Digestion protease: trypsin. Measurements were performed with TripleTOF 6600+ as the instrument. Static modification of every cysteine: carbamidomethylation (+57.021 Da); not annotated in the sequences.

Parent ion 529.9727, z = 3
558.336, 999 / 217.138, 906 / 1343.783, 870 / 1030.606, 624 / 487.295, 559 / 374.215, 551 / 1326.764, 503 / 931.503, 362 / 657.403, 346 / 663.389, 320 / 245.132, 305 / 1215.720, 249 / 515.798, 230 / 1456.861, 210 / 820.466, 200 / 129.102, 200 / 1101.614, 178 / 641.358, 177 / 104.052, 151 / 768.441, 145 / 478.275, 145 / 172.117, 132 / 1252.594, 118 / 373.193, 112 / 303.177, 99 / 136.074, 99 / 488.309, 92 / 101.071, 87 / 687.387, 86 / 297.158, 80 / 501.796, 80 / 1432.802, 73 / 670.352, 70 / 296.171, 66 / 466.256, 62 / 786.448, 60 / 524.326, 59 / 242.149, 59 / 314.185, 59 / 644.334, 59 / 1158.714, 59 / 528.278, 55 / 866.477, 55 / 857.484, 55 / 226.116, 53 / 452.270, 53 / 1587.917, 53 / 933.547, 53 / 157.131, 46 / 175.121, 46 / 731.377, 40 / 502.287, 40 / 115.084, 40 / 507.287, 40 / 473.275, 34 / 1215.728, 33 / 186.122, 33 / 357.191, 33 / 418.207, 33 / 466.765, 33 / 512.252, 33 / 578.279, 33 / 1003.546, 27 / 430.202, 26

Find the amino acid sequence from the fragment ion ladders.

The precursor at m/z 529.9727, charge 3+, has a neutral mass of 1586.896 Da.

y ions read from the C-terminal end; the starting point is water plus a proton (19.018):
y1 175.121: +156.103 = R
y2 303.177: +128.056 = Q
y3 374.215: +71.038 = A
y4 487.295: +113.080 = L/I
y5 558.336: +71.041 = A
y6 657.403: +99.067 = V
y7 820.466: +163.063 = Y
y8 933.547: +113.081 = L/I
y9 1030.606: +97.059 = P
y10 1158.714: +128.108 = K
y11 1215.720: +57.006 = G
y12 1343.783: +128.063 = Q
y13 1456.861: +113.078 = L/I
The whole peptide (MH+) lies 131.04 above the last y ion, matching M

b series read N-terminus first; origin at a proton (1.007):
b2 245.132: +244.125 = a mass that would fit F + P, or L/I + M
b3 373.193: +128.061 = Q
b ion 768.441: +395.248 = an unassigned stretch
b ion 931.503: +163.062 = Y
b ion 1101.614: +170.111 = a mass that would fit A + V, or G + L/I

With a calculated mass of 1586.897 Da, MIQGKPLYVALAQR is the matched peptide. Caveat: nothing in these steps tells L from I.

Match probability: 99%
Peak identities: 175.12 y1; 303.18 y2; 374.22 y3; 487.30 y4; 558.34 y5; 657.40 y6; 820.47 y7; 933.55 y8; 1030.61 y9; 1158.71 y10; 1215.72 y11; 1343.78 y12; 1456.86 y13; 245.13 b2; 373.19 b3; 768.44 b7; 931.50 b8; 466.26 b8²⁺; 515.80 b9²⁺; 1101.61 b10; 357.19 y3-NH3; 1326.76 y12-NH3; 217.14 a2; 186.12 int. GK; 242.15 int. IQ; 473.28 int. PLYV; 101.07 imm(Q); 104.05 imm(M); 136.07 imm(Y)